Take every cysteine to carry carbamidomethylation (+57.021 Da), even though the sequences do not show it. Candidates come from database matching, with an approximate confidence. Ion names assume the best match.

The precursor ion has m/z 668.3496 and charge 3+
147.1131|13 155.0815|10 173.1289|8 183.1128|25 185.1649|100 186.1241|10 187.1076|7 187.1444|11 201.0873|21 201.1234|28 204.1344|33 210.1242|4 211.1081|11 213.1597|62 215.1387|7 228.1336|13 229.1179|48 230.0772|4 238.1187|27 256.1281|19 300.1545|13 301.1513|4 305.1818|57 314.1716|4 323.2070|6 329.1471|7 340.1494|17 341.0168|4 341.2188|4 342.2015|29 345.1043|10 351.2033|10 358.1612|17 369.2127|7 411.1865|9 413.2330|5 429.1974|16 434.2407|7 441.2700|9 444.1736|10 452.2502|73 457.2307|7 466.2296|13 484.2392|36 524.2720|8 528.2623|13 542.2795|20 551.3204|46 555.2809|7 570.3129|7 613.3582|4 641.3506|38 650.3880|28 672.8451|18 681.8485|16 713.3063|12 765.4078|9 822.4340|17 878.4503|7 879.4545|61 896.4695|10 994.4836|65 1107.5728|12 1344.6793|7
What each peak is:
- 147.1131: y1+
- 204.1344: y2+
- 305.1818: y3+
- 452.2502: y4+
- 551.3204: y5+
- 650.3880: y6+
- 765.4078: y7+
- 822.4340: y8+
- 879.4545: y9+
- 994.4836: y10+
- 1107.5728: y11+
- 681.8485: y14++
- 213.1597: b2+
- 342.2015: b3+
- 441.2700: b4+
- 570.3129: b5+
- 641.3506: b6+
- 896.4695: b9+
- 186.1241: y2-H2O+
- 187.1076: y2-NH3+
- 434.2407: y4-H2O+
- 1344.6793: y14-H2O+
- 672.8451: y14-H2O++
- 185.1649: a2+
- 613.3582: a6+
- 155.0815: PG internal
- 187.1444: TL-CO internal
- 201.0873: EA internal
- 201.1234: VE-CO internal
- 211.1081: VE-H2O internal
- 215.1387: TL internal
- 229.1179: VE internal
- 230.0772: DGG internal
- 238.1187: PGT-H2O internal
- 256.1281: PGT internal
- 300.1545: VEA internal
- 314.1716: DVV internal
- 329.1471: GGDV internal
- 340.1494: EVE-H2O internal
- 345.1043: DGGD internal
- 358.1612: EVE internal
- 369.2127: PGTL internal
- 429.1974: EVEA internal
- 457.2307: VEVE internal
- 484.2392: PGTLD internal
Interpretation: IVEVEAPGTLDGGDVVFTGK - confident
Modifications: none
Formula: C89H143N21O31
Monoisotopic mass: 2002.0259 Da
Error: +0.5 ppm
Protein: Uncharacterized protein (TRIADDRAFT_21132, B3RNY6)
Residues: 112-131
Measured neutral mass: 2002.027 Da

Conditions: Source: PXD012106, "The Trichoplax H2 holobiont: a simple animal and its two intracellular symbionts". Taxon: Trichoplax sp. H2. Recorded for this sample: material: whole animals. Protein digestion was performed with trypsin. For these measurements the instrument was Q Exactive and fragmentation was done by HCD.